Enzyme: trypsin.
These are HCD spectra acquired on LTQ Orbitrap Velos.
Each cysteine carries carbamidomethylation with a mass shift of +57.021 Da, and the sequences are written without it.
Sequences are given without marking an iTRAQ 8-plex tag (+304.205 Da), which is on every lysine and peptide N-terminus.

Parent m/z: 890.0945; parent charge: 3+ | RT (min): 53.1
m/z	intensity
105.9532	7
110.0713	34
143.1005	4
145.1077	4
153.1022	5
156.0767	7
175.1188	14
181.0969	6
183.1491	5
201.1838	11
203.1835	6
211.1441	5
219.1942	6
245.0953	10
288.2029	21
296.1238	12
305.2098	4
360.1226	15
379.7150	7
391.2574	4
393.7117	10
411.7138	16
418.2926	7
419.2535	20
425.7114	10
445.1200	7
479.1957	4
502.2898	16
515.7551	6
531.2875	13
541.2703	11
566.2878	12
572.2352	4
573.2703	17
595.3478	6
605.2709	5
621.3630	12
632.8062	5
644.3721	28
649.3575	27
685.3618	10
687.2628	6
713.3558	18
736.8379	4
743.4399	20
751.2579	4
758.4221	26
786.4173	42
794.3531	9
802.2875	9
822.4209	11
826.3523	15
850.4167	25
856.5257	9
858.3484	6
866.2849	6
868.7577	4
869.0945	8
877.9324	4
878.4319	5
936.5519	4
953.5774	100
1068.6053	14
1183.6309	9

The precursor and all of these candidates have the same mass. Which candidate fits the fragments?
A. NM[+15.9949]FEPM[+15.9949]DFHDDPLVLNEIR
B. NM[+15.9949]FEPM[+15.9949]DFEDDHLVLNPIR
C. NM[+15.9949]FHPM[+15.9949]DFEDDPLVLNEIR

Option: C; peptide: NM[+15.9949]FHPM[+15.9949]DFEDDPLVLNEIR.

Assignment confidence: firm
Annotated peaks: 953.5774 y(8), 786.4173 b(4)-CH4SO, 110.0713 imm H, 644.3721 y(5), 649.3575 b(3)-CH4SO, 850.4167 b(4), 288.2029 y(2), 743.4399 y(6), 419.2535 b(1), 713.3558 b(3), 502.2898 b(2)-CH4SO, 360.1226 int PM[+15.9949]D, 175.1188 y(1), 1068.6053 y(9), 531.2875 y(4), 566.2878 b(2), 822.4209 a(4), 245.0953 int PM[+15.9949], 425.7114 b(4)++, 685.3618 a(3), 856.5257 y(7), 1183.6309 y(10), 869.0945 p-CH4SO+++ iso1, 858.3484 b(11)++, 605.2709 b(7)++, 211.1441 int PL, 183.1491 int PL-CO, 391.2574 a(1), 936.5519 y(8)-NH3, 868.7577 p-CH4SO+++, 751.2579 int PM[+15.9949]DFED, 305.2098 tag ion